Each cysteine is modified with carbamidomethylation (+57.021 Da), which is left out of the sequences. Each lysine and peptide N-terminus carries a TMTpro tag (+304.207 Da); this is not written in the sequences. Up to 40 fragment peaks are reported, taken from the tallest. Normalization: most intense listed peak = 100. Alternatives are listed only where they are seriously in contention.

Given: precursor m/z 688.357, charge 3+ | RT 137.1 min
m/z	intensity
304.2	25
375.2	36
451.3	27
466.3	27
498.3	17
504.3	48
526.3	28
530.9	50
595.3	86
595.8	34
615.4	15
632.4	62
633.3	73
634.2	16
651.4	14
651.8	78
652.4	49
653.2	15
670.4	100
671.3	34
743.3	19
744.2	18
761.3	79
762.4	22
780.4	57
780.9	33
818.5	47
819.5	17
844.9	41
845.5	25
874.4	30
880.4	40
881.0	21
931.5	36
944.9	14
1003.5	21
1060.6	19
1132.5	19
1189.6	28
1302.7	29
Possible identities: {"DLVWLEEIQEEAER": "confident"}
Modifications: only the fixed ones | Molecular formula: C85[13C]7H144N20[15N]2O31 | From protein: Inner centromere protein (INCENP, Q9NQS7) | Species: Homo sapiens | Measured neutral mass: 2062.049 Da
Identified fragments:
304.2	25	y(2)
375.2	36	y(3)
451.3	27	?
466.3	27	b(5) 2+
498.3	17	?
504.3	48	y(4)
526.3	28	?
530.9	50	?
595.3	86	b(7) 2+
595.8	34	?
615.4	15	?
632.4	62	b(3)
633.3	73	y(5)
634.2	16	y(5) M+1
651.4	14	?
651.8	78	b(8) 2+
652.4	49	?
653.2	15	?
670.4	100	?
671.3	34	?
743.3	19	y(6)-H2O
744.2	18	?
761.3	79	y(6)
762.4	22	y(6) M+1
780.4	57	b(10) 2+
780.9	33	?
818.5	47	b(4)
819.5	17	b(4) M+1
844.9	41	b(11) 2+
845.5	25	?
874.4	30	y(7)
880.4	40	b(12) 2+
881.0	21	?
931.5	36	b(5)
944.9	14	b(13) 2+
1003.5	21	y(8)
1060.6	19	b(6)
1132.5	19	y(9)
1189.6	28	b(7)
1302.7	29	b(8)

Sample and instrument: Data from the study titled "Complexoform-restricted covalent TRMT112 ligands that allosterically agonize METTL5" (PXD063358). Biological source: Homo sapiens. Recorded for this sample: strain: Ramos; material: cells; extract: streptavidin enrichment of probe-labelled proteins (protein-directed ABPP); method: TMT multiplex, MS3, Orbitrap; multiplexed conditions: DMSO or competitors FWG-1A, FWG-1B, FWG-2A, FWG-2B (50 µM, 3 h) followed by alkyne probes FWG-3A, FWG-3B, FWG-4A, FWG-4B (10 µM, 1 h); fraction: 05. Protein cleavage by trypsin. Fragmentation was carried out by CID. Fragment masses are of low resolution, good to about 0.5 m/z.